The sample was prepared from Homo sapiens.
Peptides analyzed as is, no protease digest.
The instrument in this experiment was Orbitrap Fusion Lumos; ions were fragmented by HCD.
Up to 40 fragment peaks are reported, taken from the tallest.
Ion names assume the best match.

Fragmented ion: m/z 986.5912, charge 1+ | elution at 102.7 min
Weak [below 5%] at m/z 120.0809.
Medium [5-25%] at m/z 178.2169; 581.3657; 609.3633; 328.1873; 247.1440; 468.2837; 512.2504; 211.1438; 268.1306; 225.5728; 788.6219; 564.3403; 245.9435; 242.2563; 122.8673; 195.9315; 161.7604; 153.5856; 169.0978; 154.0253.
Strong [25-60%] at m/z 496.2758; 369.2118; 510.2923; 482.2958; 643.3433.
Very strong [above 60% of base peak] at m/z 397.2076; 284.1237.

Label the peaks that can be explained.
imm. F = 120.08; b2 = 211.14; internal PAD = 284.12; internal DIV = 328.19; a4 = 369.21; b4 = 397.21; a5 = 482.30; internal PADIV = 496.28; b5 = 510.29; a6 = 581.37; b6 = 609.36; internal PADIVF = 643.34

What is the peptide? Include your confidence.
IPADIVFVL
ID confidence: strong

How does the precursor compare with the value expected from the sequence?
The expected m/z is 986.5921, making the error -0.9 ppm.